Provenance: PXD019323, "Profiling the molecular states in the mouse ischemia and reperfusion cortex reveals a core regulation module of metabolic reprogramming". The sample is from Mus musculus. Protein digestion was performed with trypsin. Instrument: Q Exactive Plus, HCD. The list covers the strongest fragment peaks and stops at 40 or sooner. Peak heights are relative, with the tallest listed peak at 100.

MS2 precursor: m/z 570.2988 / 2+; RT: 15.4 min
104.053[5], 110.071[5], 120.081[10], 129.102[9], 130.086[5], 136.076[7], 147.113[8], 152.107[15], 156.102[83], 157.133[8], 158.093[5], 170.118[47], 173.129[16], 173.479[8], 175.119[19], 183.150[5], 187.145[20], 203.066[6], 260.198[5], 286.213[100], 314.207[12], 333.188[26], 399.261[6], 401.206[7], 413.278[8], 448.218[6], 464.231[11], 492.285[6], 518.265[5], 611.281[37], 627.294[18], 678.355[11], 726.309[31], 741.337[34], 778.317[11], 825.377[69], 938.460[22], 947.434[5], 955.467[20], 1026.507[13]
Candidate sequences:
1. LAK(hib)NYGMTR (strong, 90%)
Mass error: +2.3 ppm
Share of listed intensity explained: 20%
Organism: Mus musculus
Order not fixed by the main ion series: G6-T8
Explained peaks:
| m/z | ion |
|---|---|
| 104.053 | immonium M |
| 136.076 | immonium Y |
| 157.133 | a(2) |
| 158.093 | y(1)-NH3 |
| 175.119 | y(1) |
| 399.261 | b(3) |
| 464.231 | y(4) |
| 627.294 | y(5) |
| 741.337 | y(6) |
| 955.467 | y(7) |
| 1026.507 | y(8) |